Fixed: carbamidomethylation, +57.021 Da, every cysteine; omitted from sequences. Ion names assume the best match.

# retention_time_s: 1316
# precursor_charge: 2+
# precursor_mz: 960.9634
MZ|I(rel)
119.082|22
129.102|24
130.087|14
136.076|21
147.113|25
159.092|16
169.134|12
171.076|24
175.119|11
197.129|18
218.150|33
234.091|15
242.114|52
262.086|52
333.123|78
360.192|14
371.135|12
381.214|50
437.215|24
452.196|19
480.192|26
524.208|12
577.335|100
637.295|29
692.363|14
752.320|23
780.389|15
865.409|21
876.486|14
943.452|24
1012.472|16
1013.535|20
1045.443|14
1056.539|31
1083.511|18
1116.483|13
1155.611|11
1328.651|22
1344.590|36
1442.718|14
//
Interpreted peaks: {"y1": 147.113, "y2": 218.150, "y3": 381.214, "y5": 577.335, "y6": 692.363, "y8": 876.486, "y9": 1013.535, "y12": 1328.651, "b2": 262.086, "b3": 333.123, "b4": 480.192, "b9": 1045.443, "b10": 1116.483, "b12": 1344.590, "y1-H2O": 129.102, "y1-NH3": 130.087, "a2": 234.091, "a4": 452.196, "internal PV-CO": 169.134, "internal PV": 197.129, "internal PVY": 360.192, "internal HALD": 437.215, "Imm-Y": 136.076}
Best hit: TCAFIDAEHALDPVYAK, almost certain, 99%
Modifications: only the fixed ones
Theoretical neutral mass: 1919.9087 Da
Backbone bonds with an ion: 12 of 16
Protein match: Protein RecA (recA, P45383)
Residues: 88-104
Precursor neutral mass: 1919.912 Da
Residues whose order the peaks leave open: T1-C2, D6-E8, P13-V14

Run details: Derived from Vibrio cholerae O1 biovar El Tor str. N16961. Conditions of this sample: strain: N16961; material: membrane fraction; fraction: gel band 10. Protease for the digest: trypsin. Which instrument? Orbitrap Fusion Lumos.